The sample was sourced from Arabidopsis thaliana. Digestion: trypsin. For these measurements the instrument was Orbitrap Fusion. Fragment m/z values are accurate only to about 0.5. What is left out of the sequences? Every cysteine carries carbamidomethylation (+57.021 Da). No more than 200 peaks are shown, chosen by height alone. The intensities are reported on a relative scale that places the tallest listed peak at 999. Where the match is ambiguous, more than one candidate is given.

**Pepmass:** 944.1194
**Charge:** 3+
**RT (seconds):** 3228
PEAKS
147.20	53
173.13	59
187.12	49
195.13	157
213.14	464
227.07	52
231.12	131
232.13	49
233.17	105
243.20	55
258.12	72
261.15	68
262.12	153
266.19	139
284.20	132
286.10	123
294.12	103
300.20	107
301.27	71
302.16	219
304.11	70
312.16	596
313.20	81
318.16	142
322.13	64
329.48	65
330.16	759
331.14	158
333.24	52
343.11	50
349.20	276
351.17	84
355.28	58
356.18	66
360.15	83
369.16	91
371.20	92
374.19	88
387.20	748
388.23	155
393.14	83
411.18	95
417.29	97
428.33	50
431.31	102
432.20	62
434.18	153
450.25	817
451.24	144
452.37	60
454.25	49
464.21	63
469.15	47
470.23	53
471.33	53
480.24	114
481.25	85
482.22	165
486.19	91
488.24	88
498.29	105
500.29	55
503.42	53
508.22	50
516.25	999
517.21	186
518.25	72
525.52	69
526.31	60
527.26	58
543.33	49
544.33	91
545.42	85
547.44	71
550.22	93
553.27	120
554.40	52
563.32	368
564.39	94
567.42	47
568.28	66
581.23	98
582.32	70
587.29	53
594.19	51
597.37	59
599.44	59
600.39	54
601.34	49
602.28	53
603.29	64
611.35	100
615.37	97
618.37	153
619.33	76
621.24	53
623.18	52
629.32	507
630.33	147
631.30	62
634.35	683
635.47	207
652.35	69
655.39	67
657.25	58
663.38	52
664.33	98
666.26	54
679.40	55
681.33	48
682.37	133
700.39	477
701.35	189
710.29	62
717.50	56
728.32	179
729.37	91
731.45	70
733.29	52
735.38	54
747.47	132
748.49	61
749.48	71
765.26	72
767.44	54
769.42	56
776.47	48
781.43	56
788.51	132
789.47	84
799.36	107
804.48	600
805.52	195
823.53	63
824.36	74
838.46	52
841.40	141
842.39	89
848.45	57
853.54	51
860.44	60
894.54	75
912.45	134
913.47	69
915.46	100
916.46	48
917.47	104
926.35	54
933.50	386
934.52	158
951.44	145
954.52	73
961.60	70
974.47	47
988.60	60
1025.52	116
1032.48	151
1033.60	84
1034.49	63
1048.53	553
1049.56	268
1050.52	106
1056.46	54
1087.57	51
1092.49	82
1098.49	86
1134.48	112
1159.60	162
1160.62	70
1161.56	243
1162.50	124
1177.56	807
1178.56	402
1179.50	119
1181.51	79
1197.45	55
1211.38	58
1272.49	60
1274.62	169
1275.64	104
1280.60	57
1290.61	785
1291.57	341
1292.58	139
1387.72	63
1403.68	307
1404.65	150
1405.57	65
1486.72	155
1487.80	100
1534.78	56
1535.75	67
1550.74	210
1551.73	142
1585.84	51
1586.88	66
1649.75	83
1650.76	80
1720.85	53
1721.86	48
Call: (ac)-STVGELACSYAVM(ox)ILEDEGIAITSDK, 99%
Modified residues: acetylation on the N-terminus and oxidation on M13
Error: +2.3 ppm
From protein: Large ribosomal subunit protein P1z (RPP1B, O23095)
Organism: Arabidopsis thaliana
Measured neutral mass: 2829.336 Da
Order not fixed by the main ion series: S1-T2, S9-Y10
Interpreted peaks: 147.20 = y1 | 213.14 = b2-H2O | 231.12 = b2 | 262.12 = y2 | 302.16 = a3 | 312.16 = b3-H2O | 330.16 = b3 | 349.20 = y3 | 369.16 = b4-H2O | 374.19 = y7^2+ | 387.20 = b4 | 388.23 = b4 isotope | 450.25 = y4 | 451.24 = y4 isotope | 488.24 = a5 | 498.29 = b5-H2O | 516.25 = b5 | 517.21 = b5 isotope | 563.32 = y5 | 564.39 = y5 isotope | 611.35 = b6-H2O | 629.32 = b6 | 630.33 = b6 isotope | 634.35 = y6 | 635.47 = y6 isotope | 682.37 = b7-H2O | 700.39 = b7 | 701.35 = b7 isotope | 747.47 = y7 | 748.49 = y7 isotope | 804.48 = y8 | 805.52 = y8 isotope | 860.44 = b8 | 915.46 = y9-H2O | 933.50 = y9 | 934.52 = y9 isotope | 1048.53 = y10 | 1049.56 = y10 isotope | 1092.49 = b10-H2O or y20-H2O^2+ | 1134.48 = b21^2+ | 1159.60 = y11-H2O | 1177.56 = y11 | 1178.56 = y11 isotope | 1181.51 = b11 | 1280.60 = b12 | 1290.61 = y12 | 1291.57 = y12 isotope | 1403.68 = y13 | 1404.65 = y13 isotope | 1550.74 = y14 | 1551.73 = y14 isotope | 1649.75 = y15 | 1650.76 = y15 isotope | 1720.85 = y16 | 1721.86 = y16 isotope